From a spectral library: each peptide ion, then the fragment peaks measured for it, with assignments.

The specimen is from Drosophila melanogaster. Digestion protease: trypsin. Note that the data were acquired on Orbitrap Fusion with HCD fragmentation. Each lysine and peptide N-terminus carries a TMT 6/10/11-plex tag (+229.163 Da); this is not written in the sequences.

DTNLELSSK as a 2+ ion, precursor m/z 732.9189
188.160	7	?
230.170	100	tag ion
248.181	7	?
273.212	14	?
345.197	55	b1
376.276	33	y1
418.250	14	a2
446.245	20	b2
463.272	6	?
463.308	33	y2
532.293	13	a3
550.340	56	y3
560.288	56	b3
645.378	29	a4
663.425	50	y4
673.373	36	b4
703.311	8	?
710.906	7	?
723.915	20	p-H2O++
724.411	23	p-NH3++
774.349	10	?
774.420	17	a5
774.457	6	y5-H2O
792.468	34	y5
802.415	85	b5
887.505	6	a6
905.552	17	y6
915.499	34	b6
1002.528	17	b7
1019.595	12	y7
1089.564	6	b8
1107.575	9	?
1120.642	19	y8
1235.670	11	?
1289.690	7	?
1290.688	7	?
1292.696	7	?
1306.707	20	?
1307.707	43	?
1309.714	41	?
Reliability: 0.99

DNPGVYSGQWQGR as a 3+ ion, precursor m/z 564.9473
136.076	49	immonium Y
158.093	3	y1-NH3
159.092	8	immonium W
175.119	7	y1
186.087	3	int GQ
223.108	6	int YS-CO
230.170	5	tag ion
232.140	10	y2
251.103	5	int YS
273.119	4	int SGQ
278.650	4	?
298.118	4	?
307.161	6	?
315.145	5	int QW
343.172	5	y3-NH3
345.197	11	b1
360.199	10	y3
431.245	7	a2
459.200	3	int SGQW
459.240	76	b2
512.225	3	?
529.252	3	y4-NH3
546.279	23	y4
556.293	8	b3
585.320	9	a4
596.288	3	b4-NH3
613.314	100	b4
657.310	4	y5-NH3
674.337	7	y5
684.388	33	a5
712.383	50	b5
714.332	3	y6-NH3
731.359	33	y6
801.363	4	y7-NH3
818.391	44	y7
875.447	4	b6
963.442	3	y8-H2O
964.432	3	y8-NH3
981.454	32	y8
1080.523	3	y9
Reliability: 0.99

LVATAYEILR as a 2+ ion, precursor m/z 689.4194
120.081	5	?
136.076	33	immonium Y
158.092	7	y1-NH3
175.119	53	y1
176.159	6	?
188.160	7	?
230.170	100	tag ion
271.176	14	y2-NH3
288.203	7	y2
293.112	8	int YE
315.259	34	a1
334.220	6	?
343.254	60	b1
376.275	19	?
384.260	5	y3-NH3
401.286	24	y3
414.327	7	a2
442.322	33	b2
473.328	9	?
513.359	20	b3
590.393	8	?
596.396	5	b4-H2O
614.407	21	b4
667.433	7	b5-H2O
685.444	51	b5
693.392	6	y5
719.426	4	?
764.428	9	y6
776.450	9	?
848.507	27	b6
865.477	14	y7
936.514	35	y8
949.554	5	a7
977.549	61	b7
1035.582	54	y9
1090.633	14	b8
1148.666	20	?
1202.684	5	?
1219.703	33	?
1220.703	76	?
Reliability: 0.99

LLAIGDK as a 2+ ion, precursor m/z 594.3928
147.113	4	?
173.150	4	?
176.160	5	?
188.160	5	?
230.170	100	tag ion
315.259	31	a1
343.254	60	b1
376.276	63	y1
379.750	4	?
422.295	8	?
428.344	7	a2
436.292	6	?
436.794	6	?
456.339	46	b2
471.811	9	?
472.312	9	?
474.292	4	?
491.303	8	y2
499.381	5	a3
527.376	56	b3
548.325	45	y3
584.869	4	?
587.376	9	?
612.465	4	a4
640.460	23	b4
661.409	29	y4
686.444	5	?
697.482	6	b5
732.446	35	y5
743.467	5	?
812.509	22	b6
830.520	7	?
845.531	34	y6
858.479	5	?
872.509	4	?
929.530	9	?
958.615	11	?
1029.652	24	?
1030.653	39	?
1032.660	31	?
Reliability: 0.99